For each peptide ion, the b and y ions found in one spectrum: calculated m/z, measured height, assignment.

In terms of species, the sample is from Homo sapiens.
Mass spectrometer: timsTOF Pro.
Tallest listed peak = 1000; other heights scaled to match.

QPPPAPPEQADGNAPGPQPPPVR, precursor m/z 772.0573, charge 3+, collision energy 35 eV
283.176/1000(y5^2+) 371.240/562(y3) 395.732/536(y7^2+) 468.293/314(y4) 472.769/634(y9^2+)
491.261/399(b5) 508.288/346(y10^2+) 565.346/464(y5) 588.314/569(b6) 790.457/288(y7)
847.478/490(y8) 912.455/516(y18^2+) 942.468/373(b9) 944.531/484(y9) 996.500/314(y20^2+)
1013.505/556(b10) 1015.568/562(y10) 1185.553/163(b12) 1370.634/144(b14)

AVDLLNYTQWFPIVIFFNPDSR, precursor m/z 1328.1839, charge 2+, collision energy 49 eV
474.231/463(y4) 588.274/579(y5) 626.351/1000(b6) 735.342/516(y6) 882.410/663(y7)
1304.700/1000(y11) 1451.768/905(y12)

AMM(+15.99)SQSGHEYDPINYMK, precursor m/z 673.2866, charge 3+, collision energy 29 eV
278.153/783(y2) 350.120/489(b3) 423.665/989(b8^2+) 437.152/500(b4) 441.217/380(y3)
555.260/957(y4) 627.232/424(b11^2+) 652.243/554(b6) 675.758/946(b12^2+) 683.808/848(y11^2+)
727.324/946(y12^2+) 765.396/641(y6) 791.354/565(y13^2+) 834.870/750(y14^2+) 846.323/783(b8)
880.423/967(y7) 908.387/946(y15^2+) 973.908/641(y16^2+) 1043.487/446(y8) 1172.529/1000(y9)

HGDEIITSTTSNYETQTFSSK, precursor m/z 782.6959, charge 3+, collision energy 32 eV
310.115/416(b3) 321.177/264(y3) 333.166/948(b6^2+) 349.179/476(y6^2+) 383.690/496(b7^2+)
439.157/320(b4) 468.245/492(y4) 477.730/412(b9^2+) 528.254/292(b10^2+) 545.756/404(y9^2+)
552.241/420(b5) 569.293/356(y5) 628.791/352(b12^2+) 646.294/252(y11^2+) 665.325/1000(b6)
696.818/968(y12^2+) 697.352/180(y6) 710.323/308(b13^2+) 747.341/224(y13^2+) 766.373/240(b7)
774.844/484(b14^2+) 798.399/248(y7) 841.381/280(y15^2+) 853.405/364(b8) 927.442/648(y8)
939.921/340(b17^2+) 954.453/208(b9) 954.465/308(y17^2+) 1055.500/312(b10) 1090.505/208(y9)
1142.532/376(b11) 1204.548/296(y10) 1256.575/252(b12) 1291.580/212(y11) 1392.628/120(y12)
1419.639/232(b13) 1681.755/36(y15)

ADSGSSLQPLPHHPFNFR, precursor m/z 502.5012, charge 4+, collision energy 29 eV
526.265/742(y8^2+) 618.273/400(b7) 631.333/625(y10^2+) 680.352/308(y5) 795.420/1000(y13^2+)
817.410/492(y6) 954.469/433(y7)

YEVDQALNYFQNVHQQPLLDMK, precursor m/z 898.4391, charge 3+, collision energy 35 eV
293.113/1000(b2) 392.182/307(b3) 393.180/995(y3) 506.264/392(y4) 507.209/275(b4)
555.292/492(y9^2+) 604.826/646(y10^2+) 619.348/201(y5) 635.267/222(b5) 706.304/243(b6)
716.401/317(y6) 844.460/286(y7) 861.400/529(b14^2+) 880.943/455(y14^2+) 933.431/286(b8)
937.965/116(y15^2+) 994.507/270(y16^2+) 1094.054/450(y18^2+) 1096.495/206(b9) 1151.568/212(y19^2+)
1201.102/323(y20^2+) 1243.563/275(b10)

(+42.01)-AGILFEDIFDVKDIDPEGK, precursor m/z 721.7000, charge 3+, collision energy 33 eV
430.230/1000(y4) 545.257/327(y5) 773.368/448(y7) 810.394/869(y14^2+) 883.928/495(y15^2+)
901.463/785(y8) 940.470/785(y16^2+)

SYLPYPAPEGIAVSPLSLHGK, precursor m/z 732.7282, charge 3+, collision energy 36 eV
251.103/847(b2) 341.193/715(y3) 364.187/503(b3) 376.227/730(y7^2+) 419.743/883(y8^2+)
454.277/161(y4) 461.239/80(b4) 541.309/643(y5) 624.303/657(b5) 654.370/606(y13^2+)
654.393/423(y6) 702.896/671(y14^2+) 738.414/861(y15^2+) 751.446/649(y7) 786.941/1000(y16^2+)
792.393/175(b7) 838.478/664(y8) 868.473/467(y17^2+) 916.999/372(y18^2+) 937.547/730(y9)
973.541/621(y19^2+) 1008.584/467(y10) 1075.510/431(b10) 1178.689/453(y12)

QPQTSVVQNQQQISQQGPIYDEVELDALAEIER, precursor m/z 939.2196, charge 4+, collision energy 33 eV
304.162/652(y2) 354.177/786(b3) 546.288/580(y4) 617.325/286(y5) 641.325/536(b6)
693.859/1000(y12^2+) 801.446/875(y7) 832.904/563(y14^2+) 868.452/196(b8) 916.473/473(y8)
1138.058/214(y20^2+) 1158.600/80(y10)

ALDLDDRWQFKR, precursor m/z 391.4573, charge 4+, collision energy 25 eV
450.282/731(y3) 518.278/832(y7^2+) 575.791/893(y8^2+) 578.341/477(y4) 632.333/342(y9^2+)
689.847/1000(y10^2+) 764.420/128(y5) 1491.770/60(y11)

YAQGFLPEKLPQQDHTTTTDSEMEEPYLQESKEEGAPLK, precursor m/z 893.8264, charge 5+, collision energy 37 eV
235.108/697(b2) 357.250/746(y3) 363.166/795(b3) 420.188/853(b4) 485.308/1000(y5)
567.256/721(b5) 574.311/615(b10^2+) 614.351/238(y6) 680.340/590(b6) 746.388/844(y13^2+)
794.914/828(y14^2+) 859.436/688(y15^2+) 906.436/558(b8) 923.957/558(y16^2+) 977.987/828(b17^2+)
989.477/664(y17^2+) 1034.531/598(b9) 1079.034/754(b19^2+) 1087.563/590(y10) 1136.548/353(b20^2+)
1205.552/451(y21^2+) 1244.585/508(b22^2+) 1310.105/558(b23^2+)